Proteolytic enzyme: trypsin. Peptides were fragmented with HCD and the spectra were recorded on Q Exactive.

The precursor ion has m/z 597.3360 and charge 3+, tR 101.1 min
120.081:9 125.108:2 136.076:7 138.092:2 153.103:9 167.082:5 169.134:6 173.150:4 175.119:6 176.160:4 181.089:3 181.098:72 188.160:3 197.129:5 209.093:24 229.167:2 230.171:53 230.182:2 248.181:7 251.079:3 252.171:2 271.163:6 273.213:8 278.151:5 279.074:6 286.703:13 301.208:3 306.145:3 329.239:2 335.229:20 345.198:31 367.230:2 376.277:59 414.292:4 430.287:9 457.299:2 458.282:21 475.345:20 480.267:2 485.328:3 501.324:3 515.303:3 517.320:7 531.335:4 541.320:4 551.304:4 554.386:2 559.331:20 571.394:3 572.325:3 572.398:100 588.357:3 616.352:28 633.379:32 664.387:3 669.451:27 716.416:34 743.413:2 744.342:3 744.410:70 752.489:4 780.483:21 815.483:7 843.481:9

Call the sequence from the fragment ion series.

The precursor is at m/z 597.3360, its charge is 3+, and its neutral mass is 1788.986 Da.

y ions: C-terminus first, starting mass water plus a proton (19.018):
y1 376.277: +357.259 = K(+229.16)
y2 475.345: +99.068 = V
y3 572.398: +97.053 = P
y4 669.451: +97.053 = P
Beyond the last y ion, up to the whole peptide (MH+): 1120.54 = a gap that this step does not resolve

b ladder (N-terminus first), start = proton (1.007):
b1 345.198: +344.191 = D with the terminal +229.16
b2 458.282: +113.084 = L/I
b3 559.331: +101.049 = T
b4 616.352: +57.021 = G
b5 744.410: +128.058 = Q
b6 843.481: +99.071 = V

Joining the ladders at b 843.481 and y 669.451: 278.07 = possibly M + M(+15.99) (order not shown)

The steps fix [+229.1629]-DLTGQV<gap 278.07>PPVK[+229.1629], where a mass stands for residues that they leave open. Each L may be isoleucine.

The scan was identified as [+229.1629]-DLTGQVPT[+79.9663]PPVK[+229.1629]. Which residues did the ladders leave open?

PT[+79.9663] weighs 278.067, for the gap of 278.07.
The whole peptide comes to 1788.979 Da, against 1788.986 measured.

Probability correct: 99%
Explained peaks:
169.134  internal VP-CO
197.129  internal VP
230.171  cleaved tag
251.079  internal PT[+79.9663]-CO
279.074  internal PT[+79.9663]
286.703  y3^2
335.229  y4^2
345.198  b1
376.277  y1
430.287  a2
458.282  b2
475.345  y2
531.335  a3
541.320  b3-H2O
554.386  y3-H2O
559.331  b3
572.398  y3
588.357  a4
616.352  b4
669.451  y4
716.416  a5
744.410  b5
752.489  y5-H3PO4
815.483  a6
843.481  b6